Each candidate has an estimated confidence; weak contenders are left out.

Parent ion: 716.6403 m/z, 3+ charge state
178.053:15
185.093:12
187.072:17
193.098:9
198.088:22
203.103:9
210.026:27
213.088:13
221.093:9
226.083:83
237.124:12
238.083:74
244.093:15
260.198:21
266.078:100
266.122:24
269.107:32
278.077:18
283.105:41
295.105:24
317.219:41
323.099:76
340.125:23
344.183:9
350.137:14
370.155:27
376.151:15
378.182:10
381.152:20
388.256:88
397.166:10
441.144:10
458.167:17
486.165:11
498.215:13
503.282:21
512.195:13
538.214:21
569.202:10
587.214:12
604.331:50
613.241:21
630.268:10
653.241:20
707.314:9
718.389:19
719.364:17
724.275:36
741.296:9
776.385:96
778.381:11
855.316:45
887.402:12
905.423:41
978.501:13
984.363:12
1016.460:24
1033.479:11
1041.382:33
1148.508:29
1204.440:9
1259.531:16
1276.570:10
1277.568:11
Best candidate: D(-h2o)QGGYTMHQDQEGDTDAGLK, 0.85
Modifications: dehydration on D1; Mass error: +6.0 ppm; Intensity explained: 68%; Cleavages seen: 15 of 19; From protein: Microtubule-associated protein tau (MAPT, P10636); Residues: 25-44; Species: Homo sapiens; Measured neutral mass: 2146.899 Da
What each peak is:
260.198 y(2)
317.219 y(3)
388.256 y(4)
503.282 y(5)
604.331 y(6)
719.364 y(7)
776.385 y(8)
905.423 y(9)
1033.479 y(10)
1148.508 y(11)
1276.570 y(12)
707.314 y(13)(2+)
226.083 b(2)
283.105 b(3)
340.125 b(4)
1016.460 y(10)-NH3
1259.531 y(12)-NH3
630.268 y(12)-NH3(2+)
266.078 b(3)-NH3
323.099 b(4)-NH3
486.165 b(5)-NH3
587.214 b(6)-NH3
855.316 b(8)-NH3
613.241 b(11)-H2O(2+)
198.088 a(2)
187.072 internal-EG
193.098 internal-GY-CO
221.093 internal-GY
244.093 internal-QD
269.107 internal-MH
370.155 internal-TMH
381.152 internal-HQD
397.166 internal-MHQ
498.215 internal-TMHQ
512.195 internal-MHQD
1277.568 y(12)+i

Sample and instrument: The material is from Homo sapiens. The sample: material: postmortem brain; clinical group: dementia with Lewy bodies; treatment: pull-down with T18 anti-misfolded tau antibody. Cleavage enzyme: trypsin. Data were collected with HCD fragmentation on Q Exactive.